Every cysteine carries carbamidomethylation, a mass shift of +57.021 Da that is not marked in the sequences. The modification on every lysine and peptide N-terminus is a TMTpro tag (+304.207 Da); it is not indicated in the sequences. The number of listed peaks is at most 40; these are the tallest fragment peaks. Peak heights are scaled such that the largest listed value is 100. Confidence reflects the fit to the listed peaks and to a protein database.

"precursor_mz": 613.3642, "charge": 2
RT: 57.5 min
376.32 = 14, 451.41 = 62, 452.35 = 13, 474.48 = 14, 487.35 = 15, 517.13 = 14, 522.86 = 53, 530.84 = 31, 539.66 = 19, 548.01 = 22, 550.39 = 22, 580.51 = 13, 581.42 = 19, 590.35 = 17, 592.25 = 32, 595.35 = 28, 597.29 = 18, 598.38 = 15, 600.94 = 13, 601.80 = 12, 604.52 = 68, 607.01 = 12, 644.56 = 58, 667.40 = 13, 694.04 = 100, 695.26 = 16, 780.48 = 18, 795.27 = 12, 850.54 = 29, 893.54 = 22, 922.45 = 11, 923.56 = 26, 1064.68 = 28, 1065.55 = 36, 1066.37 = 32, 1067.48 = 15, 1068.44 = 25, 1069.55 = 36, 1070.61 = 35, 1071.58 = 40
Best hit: AYQLLSAR
Match confidence: high, 90%
Mods: only the fixed ones
Elemental formula: C49[13C]7H93N13[15N]2O15
Precursor mass error: -1.0 ppm
Share of listed intensity explained: 15%
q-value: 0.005
Species: Homo sapiens
Precursor neutral mass: 1224.714 Da
Interpreted peaks: 376.32 is b1 | 604.52 is p-H2O++ | 667.40 is b3 | 780.48 is b4 | 850.54 is y7 | 893.54 is b5

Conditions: This sample is of Homo sapiens origin. The study maps ERK-dependent protein and phosphosite changes in KRAS mutant pancreatic cancer cell lines treated with the selective ERK1/2 inhibitor SCH772984 or DMSO for 1 and 24 h. Each cell line forms one TMTpro 16-plex set (quadruplicates per condition and time), fractionated by high-pH reversed phase and analysed for global proteome and Fe-NTA/TiO2-enriched phosphoproteome. Experimental condition: material: cultured cells; health: pancreatic ductal adenocarcinoma (KRAS mutant); extract: total peptides (global proteome); multiplexed conditions: SCH772984 1 uM vs vehicle (DMSO), 1 h and 24 h; fraction: 16. The enzyme used for digestion was trypsin. Acquisition: CID on Orbitrap Fusion Lumos. Expect fragment mass errors of up to 0.5 m/z.